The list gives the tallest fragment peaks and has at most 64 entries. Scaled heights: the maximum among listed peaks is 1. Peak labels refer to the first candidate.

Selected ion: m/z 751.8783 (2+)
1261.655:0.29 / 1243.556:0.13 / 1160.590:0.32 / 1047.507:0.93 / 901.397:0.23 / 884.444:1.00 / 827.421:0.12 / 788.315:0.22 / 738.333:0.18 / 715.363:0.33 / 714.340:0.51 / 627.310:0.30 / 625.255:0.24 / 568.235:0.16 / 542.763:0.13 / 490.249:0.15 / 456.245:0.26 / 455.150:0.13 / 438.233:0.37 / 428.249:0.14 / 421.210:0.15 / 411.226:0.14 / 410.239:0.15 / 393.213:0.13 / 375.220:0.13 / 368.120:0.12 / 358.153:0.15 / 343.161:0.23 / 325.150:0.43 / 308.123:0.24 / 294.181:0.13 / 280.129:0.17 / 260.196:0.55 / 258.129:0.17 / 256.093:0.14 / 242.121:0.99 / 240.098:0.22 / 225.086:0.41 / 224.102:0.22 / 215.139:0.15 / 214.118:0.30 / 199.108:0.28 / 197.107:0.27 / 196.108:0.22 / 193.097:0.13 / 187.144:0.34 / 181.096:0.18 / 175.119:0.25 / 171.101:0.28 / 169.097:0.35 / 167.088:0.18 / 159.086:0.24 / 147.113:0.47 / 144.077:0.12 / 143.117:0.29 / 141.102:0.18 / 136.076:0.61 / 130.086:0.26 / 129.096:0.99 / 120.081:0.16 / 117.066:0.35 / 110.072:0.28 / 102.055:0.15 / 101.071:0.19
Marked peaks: 147.113 -> y1+; 260.196 -> y2+; 375.220 -> y3+; 490.249 -> y4+; 627.310 -> y5+; 714.340 -> y6+; 827.421 -> y7+; 884.444 -> y8+; 1047.507 -> y9+; 1160.590 -> y10+; 343.161 -> b3+; 456.245 -> b4+; 1243.556 -> b11+; 130.086 -> y1-NH3+; 224.102 -> b2-H2O+; 325.150 -> b3-H2O+; 438.233 -> b4-H2O+; 117.066 -> a1+; 214.118 -> a2+; 428.249 -> a4+; 181.096 -> PT-H2O internal; 187.144 -> TL-CO internal; 199.108 -> PT internal; 215.139 -> TL internal; 368.120 -> HDD internal; 421.210 -> YGIS internal; 455.150 -> SHDD internal; 110.072 -> immonium H; 136.076 -> immonium Y
Match: [Carbamidomethyl]-SPTLYGISHDDLK
Chance of being right: 75%
Other contenders: -

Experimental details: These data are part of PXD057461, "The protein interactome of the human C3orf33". Sample source (organism): Homo sapiens. Recorded for this sample: strain: U2OS; material: cells; genotype: stable expression of 3xFlag-tagged C3orf33; treatment: anti-Flag affinity purification; medium: DMEM high glucose with 10% FBS; extract: anti-Flag bead eluate (3xFlag peptide competition). Proteins were digested with trypsin. Instrument | Q Exactive.